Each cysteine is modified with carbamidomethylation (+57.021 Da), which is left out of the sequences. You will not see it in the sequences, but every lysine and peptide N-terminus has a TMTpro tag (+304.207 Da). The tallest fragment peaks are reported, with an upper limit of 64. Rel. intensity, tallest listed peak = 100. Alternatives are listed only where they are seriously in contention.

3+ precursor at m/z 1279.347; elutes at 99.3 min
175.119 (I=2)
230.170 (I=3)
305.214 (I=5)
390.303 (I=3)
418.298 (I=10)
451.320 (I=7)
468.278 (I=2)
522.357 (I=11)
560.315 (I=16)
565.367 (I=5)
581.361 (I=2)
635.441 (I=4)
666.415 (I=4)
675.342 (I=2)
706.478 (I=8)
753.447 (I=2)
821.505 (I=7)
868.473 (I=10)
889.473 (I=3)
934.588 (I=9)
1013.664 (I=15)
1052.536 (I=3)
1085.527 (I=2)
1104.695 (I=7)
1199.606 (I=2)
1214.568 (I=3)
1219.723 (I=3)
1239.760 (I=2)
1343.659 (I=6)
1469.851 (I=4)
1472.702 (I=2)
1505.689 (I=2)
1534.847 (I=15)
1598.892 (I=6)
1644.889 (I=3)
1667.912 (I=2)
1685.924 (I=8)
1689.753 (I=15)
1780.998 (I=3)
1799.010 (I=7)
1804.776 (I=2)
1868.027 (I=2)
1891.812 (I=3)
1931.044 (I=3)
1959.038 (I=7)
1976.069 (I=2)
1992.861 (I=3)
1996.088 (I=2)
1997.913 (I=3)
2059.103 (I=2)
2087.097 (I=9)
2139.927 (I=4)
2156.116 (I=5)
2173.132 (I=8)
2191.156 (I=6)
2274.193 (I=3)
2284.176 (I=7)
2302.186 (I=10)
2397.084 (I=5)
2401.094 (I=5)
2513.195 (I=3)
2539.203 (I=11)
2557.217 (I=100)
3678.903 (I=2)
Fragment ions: y1 451.320, y2 522.357, y3 635.441, y4 706.478, y5 821.505, y6 934.588, y8 1104.695, y9 1219.723, y12 1534.847, b1 468.278, b2 581.361, b3 1013.664, b5 1239.760, b7 1469.851, b8 1598.892, b9 1685.924, b10 1799.010, b11 1959.038, b12 2087.097, b14 2302.186, y13-H2O 1644.889, b9-H2O 1667.912, b10-H2O 1780.998, b13-H2O 2156.116, b14-H2O 2284.176, a11 1931.044, a12 2059.103, a14 2274.193, whole tag 305.214
Match: YLKPETEESLCQSQPSMDGILDAIAK
Probability: 99%
PTMs: only the fixed ones | Formula: C149[13C]21H278N34[15N]6O54S2 | Calculated monoisotopic mass: 3835.0205 Da | Intensity explained: 41% | Source protein: Exocyst complex component 3 (Exoc3, Q62825) | Residues whose order the peaks leave open: P4-E5, T6-E7, S13-Q14, P15-M17, G19-I20

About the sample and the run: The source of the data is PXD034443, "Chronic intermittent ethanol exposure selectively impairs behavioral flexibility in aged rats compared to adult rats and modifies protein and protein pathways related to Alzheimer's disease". Organism(s): Rattus norvegicus. Enzyme used for proteolysis: trypsin. Spectra from Q Exactive HF.